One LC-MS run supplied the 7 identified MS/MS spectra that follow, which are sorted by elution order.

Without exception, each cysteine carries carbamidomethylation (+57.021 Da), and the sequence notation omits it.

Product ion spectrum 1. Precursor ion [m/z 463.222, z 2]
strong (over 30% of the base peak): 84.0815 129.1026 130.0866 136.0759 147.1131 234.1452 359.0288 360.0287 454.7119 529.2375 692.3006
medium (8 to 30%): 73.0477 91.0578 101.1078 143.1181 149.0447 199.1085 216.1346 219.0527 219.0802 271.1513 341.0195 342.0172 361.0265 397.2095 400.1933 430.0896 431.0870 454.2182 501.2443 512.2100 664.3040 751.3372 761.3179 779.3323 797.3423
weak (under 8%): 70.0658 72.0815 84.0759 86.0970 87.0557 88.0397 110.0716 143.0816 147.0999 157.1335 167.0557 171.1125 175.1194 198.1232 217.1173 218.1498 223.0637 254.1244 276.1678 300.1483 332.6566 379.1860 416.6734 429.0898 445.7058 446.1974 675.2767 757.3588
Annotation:
m/z 147.1131: y1+
m/z 234.1452: y2+
m/z 397.2095: y3+
m/z 271.1513: b2+
m/z 400.1933: b3+
m/z 529.2375: b4+
m/z 692.3006: b5+
m/z 779.3323: b6+
m/z 129.1026: y1-H2O+
m/z 130.0866: y1-NH3+
m/z 216.1346: y2-H2O+
m/z 217.1173: y2-NH3+
m/z 254.1244: b2-NH3+
m/z 512.2100: b4-NH3+
m/z 675.2767: b5-NH3+
m/z 761.3179: b6-H2O+
m/z 87.0557: a1+
m/z 501.2443: a4+
m/z 664.3040: a5+
m/z 751.3372: a6+
m/z 454.2182: p-H2O++
m/z 454.7119: p-NH3++
m/z 84.0815: K-NH3 immonium
m/z 101.1078: K immonium
m/z 136.0759: Y immonium
Possible sequences: {"NREEYSK": 0.99}
PTMs: none; Calculated monoisotopic mass: 924.4301 Da; Source protein: OCIA domain-containing protein 1 (asrij, Q9W1X9); Protein's organism: Drosophila melanogaster; Residues whose order the peaks leave open: N1-R2

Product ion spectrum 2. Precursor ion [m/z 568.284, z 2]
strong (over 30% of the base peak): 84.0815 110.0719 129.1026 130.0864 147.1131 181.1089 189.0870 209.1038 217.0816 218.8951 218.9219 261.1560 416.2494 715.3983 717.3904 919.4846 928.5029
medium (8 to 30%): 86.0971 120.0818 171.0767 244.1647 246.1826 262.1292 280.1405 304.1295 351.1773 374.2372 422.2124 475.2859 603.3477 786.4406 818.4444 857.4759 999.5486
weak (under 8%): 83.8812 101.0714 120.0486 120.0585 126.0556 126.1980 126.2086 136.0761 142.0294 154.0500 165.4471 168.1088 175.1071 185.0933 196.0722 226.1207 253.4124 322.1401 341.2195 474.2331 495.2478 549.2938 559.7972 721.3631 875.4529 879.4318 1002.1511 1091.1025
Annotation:
m/z 147.1131: y1+
m/z 261.1560: y2+
m/z 374.2372: y3+
m/z 475.2859: y4+
m/z 603.3477: y5+
m/z 717.3904: y6+
m/z 818.4444: y7+
m/z 919.4846: y8+
m/z 217.0816: b2+
m/z 129.1026: y1-H2O+
m/z 130.0864: y1-NH3+
m/z 189.0870: a2+
m/z 84.0815: K-NH3 immonium
m/z 86.0971: L/I immonium
m/z 101.0714: Q immonium
Possible sequences: {"SETTNQTLNK": 0.99}
PTMs: none; Calculated monoisotopic mass: 1134.5517 Da; Source protein: TIP41-like protein (Dmel\CG9578, Q9W5W6); Protein's organism: Drosophila melanogaster; Residues whose order the peaks leave open: S1-E2

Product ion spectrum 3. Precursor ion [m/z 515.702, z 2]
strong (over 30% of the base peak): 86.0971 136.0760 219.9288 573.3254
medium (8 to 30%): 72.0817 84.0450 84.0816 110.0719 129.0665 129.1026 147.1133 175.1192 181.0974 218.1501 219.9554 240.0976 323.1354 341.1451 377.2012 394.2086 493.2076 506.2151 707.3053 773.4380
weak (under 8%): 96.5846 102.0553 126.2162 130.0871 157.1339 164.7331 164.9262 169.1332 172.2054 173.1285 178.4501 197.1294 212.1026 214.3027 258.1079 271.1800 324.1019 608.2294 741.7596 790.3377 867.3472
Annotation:
m/z 147.1133: y1+
m/z 218.1501: y2+
m/z 493.2076: y4+
m/z 608.2294: y5+
m/z 707.3053: y6+
m/z 324.1019: b2+
m/z 129.1026: y1-H2O+
m/z 130.0871: y1-NH3+
m/z 72.0817: V immonium
m/z 84.0816: K-NH3 immonium
m/z 136.0760: Y immonium
Possible sequences: {"YCVDCDAK": 0.99}
PTMs: only the fixed ones; Calculated monoisotopic mass: 1029.3896 Da; Residues whose order the peaks leave open: Y1-C2, C5-D6

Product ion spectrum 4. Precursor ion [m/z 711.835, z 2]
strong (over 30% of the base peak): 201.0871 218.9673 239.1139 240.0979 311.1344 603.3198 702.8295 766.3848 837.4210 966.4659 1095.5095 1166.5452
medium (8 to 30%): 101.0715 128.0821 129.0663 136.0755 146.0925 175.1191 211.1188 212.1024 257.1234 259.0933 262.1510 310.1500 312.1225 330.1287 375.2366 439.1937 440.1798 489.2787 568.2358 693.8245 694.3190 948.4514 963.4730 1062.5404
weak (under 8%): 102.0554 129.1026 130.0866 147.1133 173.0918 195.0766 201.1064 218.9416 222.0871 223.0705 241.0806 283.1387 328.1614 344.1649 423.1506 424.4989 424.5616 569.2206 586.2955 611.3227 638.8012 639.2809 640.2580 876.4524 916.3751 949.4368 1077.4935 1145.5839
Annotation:
m/z 175.1191: y1+
m/z 262.1510: y2+
m/z 375.2366: y3+
m/z 489.2787: y4+
m/z 603.3198: y5+
m/z 766.3848: y6+
m/z 837.4210: y7+
m/z 966.4659: y8+
m/z 1095.5095: y9+
m/z 1166.5452: y10+
m/z 257.1234: b2+
m/z 328.1614: b3+
m/z 586.2955: y5-NH3+
m/z 948.4514: y8-H2O+
m/z 949.4368: y8-NH3+
m/z 1077.4935: y9-H2O+
m/z 638.8012: y11-H2O++
m/z 239.1139: b2-H2O+
m/z 240.0979: b2-NH3+
m/z 310.1500: b3-H2O+
m/z 311.1344: b3-NH3+
m/z 439.1937: b4-H2O+
m/z 440.1798: b4-NH3+
m/z 568.2358: b5-H2O+
m/z 569.2206: b5-NH3+
m/z 640.2580: b6-NH3+
m/z 916.3751: b8-H2O+
m/z 101.0715: a1+
m/z 702.8295: p-H2O++
m/z 173.0918: int(AE-CO)
m/z 201.0871: int(AE)
m/z 241.0806: int(EE-H2O)
m/z 259.0933: int(EE)
m/z 330.1287: int(AEE)
m/z 102.0554: E immonium
m/z 136.0755: Y immonium
Possible sequences: {"QQAEEAYNNLSR": 0.99}
PTMs: none; Calculated monoisotopic mass: 1421.6535 Da; Source protein: FI07923p (Karybeta3, Q9VN44); Protein's organism: Drosophila melanogaster; Residues whose order the peaks leave open: none

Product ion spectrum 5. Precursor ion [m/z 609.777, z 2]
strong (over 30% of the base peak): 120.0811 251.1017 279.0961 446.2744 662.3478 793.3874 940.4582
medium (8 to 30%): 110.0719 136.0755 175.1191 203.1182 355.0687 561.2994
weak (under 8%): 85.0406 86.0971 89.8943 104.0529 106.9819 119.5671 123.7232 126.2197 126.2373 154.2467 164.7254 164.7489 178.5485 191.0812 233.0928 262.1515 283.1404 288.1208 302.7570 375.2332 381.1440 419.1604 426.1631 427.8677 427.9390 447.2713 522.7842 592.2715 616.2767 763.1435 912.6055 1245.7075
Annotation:
m/z 175.1191: y1+
m/z 262.1515: y2+
m/z 375.2332: y3+
m/z 446.2744: y4+
m/z 561.2994: y5+
m/z 662.3478: y6+
m/z 793.3874: y7+
m/z 940.4582: y8+
m/z 279.0961: b2+
m/z 426.1631: b3+
m/z 251.1017: a2+
m/z 288.1208: int(TDA)
m/z 419.1604: int(MTDA)
m/z 86.0971: L/I immonium
m/z 104.0529: M immonium
m/z 120.0811: F immonium
m/z 136.0755: Y immonium
Possible sequences: {"DYFMTDAISR": 0.99}
PTMs: none; Calculated monoisotopic mass: 1217.5387 Da; Residues whose order the peaks leave open: D1-Y2

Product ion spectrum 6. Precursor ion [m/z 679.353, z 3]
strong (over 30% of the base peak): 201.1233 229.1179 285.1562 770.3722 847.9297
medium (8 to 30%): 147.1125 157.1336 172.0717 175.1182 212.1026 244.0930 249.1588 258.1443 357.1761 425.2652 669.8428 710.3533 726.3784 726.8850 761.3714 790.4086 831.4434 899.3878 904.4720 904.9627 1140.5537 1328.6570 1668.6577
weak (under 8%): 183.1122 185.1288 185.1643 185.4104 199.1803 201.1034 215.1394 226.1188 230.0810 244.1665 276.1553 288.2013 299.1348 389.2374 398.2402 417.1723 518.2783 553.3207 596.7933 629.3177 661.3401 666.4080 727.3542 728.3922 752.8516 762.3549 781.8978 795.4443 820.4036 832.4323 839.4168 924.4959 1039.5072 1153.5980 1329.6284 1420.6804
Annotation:
m/z 175.1182: y1+
m/z 288.2013: y2+
m/z 425.2652: y3+
m/z 553.3207: y4+
m/z 666.4080: y5+
m/z 924.4959: y7+
m/z 1039.5072: y8+
m/z 1140.5537: y9+
m/z 1328.6570: y11+
m/z 770.3722: y13++
m/z 172.0717: b2+
m/z 285.1562: b3+
m/z 398.2402: b4+
m/z 795.4443: b8+
m/z 761.3714: y13-H2O++
m/z 299.1348: int(PNS)
Possible sequences: {"NGLLVPNSTTDEELQHLR": 0.99}
PTMs: none; Calculated monoisotopic mass: 2035.0334 Da; Source protein: Eukaryotic translation initiation factor 6 (eIF6, P56538); Protein's organism: Drosophila melanogaster; Residues whose order the peaks leave open: N1-G2, P6-N7

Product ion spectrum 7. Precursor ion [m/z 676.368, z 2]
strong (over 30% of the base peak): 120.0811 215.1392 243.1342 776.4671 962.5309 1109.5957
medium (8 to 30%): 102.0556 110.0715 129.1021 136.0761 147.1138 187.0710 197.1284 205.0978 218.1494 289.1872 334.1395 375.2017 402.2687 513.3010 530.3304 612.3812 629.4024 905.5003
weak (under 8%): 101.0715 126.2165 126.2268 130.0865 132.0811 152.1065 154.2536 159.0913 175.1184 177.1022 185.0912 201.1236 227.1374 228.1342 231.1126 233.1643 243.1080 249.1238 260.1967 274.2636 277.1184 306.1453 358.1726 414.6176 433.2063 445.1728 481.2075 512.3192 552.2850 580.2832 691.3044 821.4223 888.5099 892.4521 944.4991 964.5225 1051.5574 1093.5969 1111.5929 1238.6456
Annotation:
m/z 147.1138: y1+
m/z 218.1494: y2+
m/z 289.1872: y3+
m/z 402.2687: y4+
m/z 530.3304: y5+
m/z 629.4024: y6+
m/z 776.4671: y7+
m/z 905.5003: y8+
m/z 962.5309: y9+
m/z 1109.5957: y10+
m/z 1238.6456: y11+
m/z 243.1342: b2+
m/z 129.1021: y1-H2O+
m/z 130.0865: y1-NH3+
m/z 201.1236: y2-NH3+
m/z 513.3010: y5-NH3+
m/z 612.3812: y6-NH3+
m/z 215.1392: a2+
m/z 177.1022: int(FG-CO)
m/z 187.0710: int(GE)
m/z 205.0978: int(FG)
m/z 228.1342: int(VQ)
m/z 249.1238: int(EF-CO)
m/z 277.1184: int(EF)
m/z 334.1395: int(EFG)
m/z 375.2017: int(FVQ)
m/z 433.2063: int(GEFV)
m/z 481.2075: int(FGEF)
m/z 101.0715: Q immonium
m/z 102.0556: E immonium
m/z 120.0811: F immonium
Possible sequences: {"LEFGEFVQLAAK": 0.99}
PTMs: none; Calculated monoisotopic mass: 1350.7184 Da; Source protein: Troponin C, isoform 3 (TpnC73F, P47949); Protein's organism: Drosophila melanogaster; Residues whose order the peaks leave open: none

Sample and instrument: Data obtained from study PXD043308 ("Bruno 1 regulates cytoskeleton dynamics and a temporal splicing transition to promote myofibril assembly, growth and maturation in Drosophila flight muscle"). The sample material stems from Drosophila melanogaster. Conditions of this sample: material: flight muscle. Protease for the digest: trypsin. Acquisition details: instrument Q Exactive HF, fragmentation HCD.